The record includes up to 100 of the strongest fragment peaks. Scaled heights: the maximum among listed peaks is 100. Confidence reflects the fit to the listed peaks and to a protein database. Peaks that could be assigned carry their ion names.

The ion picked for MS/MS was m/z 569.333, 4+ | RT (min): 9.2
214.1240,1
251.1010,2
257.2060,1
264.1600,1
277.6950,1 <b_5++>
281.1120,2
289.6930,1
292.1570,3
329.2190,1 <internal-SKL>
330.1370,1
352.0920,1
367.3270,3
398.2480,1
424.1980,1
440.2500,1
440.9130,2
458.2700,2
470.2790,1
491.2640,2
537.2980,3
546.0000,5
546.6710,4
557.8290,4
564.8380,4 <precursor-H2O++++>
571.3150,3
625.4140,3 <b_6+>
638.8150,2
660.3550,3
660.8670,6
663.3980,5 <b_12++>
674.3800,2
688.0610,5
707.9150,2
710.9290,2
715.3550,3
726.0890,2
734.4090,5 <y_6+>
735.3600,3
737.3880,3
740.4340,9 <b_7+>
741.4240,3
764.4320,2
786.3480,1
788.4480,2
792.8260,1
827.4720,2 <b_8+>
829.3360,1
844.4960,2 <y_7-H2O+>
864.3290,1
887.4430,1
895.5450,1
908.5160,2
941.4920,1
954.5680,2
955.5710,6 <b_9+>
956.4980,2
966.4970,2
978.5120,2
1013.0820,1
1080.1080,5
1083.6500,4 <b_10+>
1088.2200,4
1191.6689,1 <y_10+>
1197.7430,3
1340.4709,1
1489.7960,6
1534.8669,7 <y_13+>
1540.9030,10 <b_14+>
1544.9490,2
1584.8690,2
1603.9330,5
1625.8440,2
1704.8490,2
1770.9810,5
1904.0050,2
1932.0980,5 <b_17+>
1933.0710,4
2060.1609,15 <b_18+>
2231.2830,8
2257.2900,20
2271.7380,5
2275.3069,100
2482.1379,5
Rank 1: AVRKVADSKKLESKLDYKPV (prob. 0.99)
Elemental formula: C102H176N28O30; Theoretical neutral mass: 2273.3107 Da; Share of listed intensity explained: 22%; Bonds covered: 10 of 19; From protein: 26S proteasome regulatory subunit 10B (Psmc6, P62334); Position in protein: 370-389; Taxon: Mus musculus; Order taken from the database: A1-V5, L11-E12, S13-K14, L15-Y17, P19-V20

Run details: Species sampled: Mus musculus. There was no protease digestion in this experiment. Instrument | timsTOF Pro.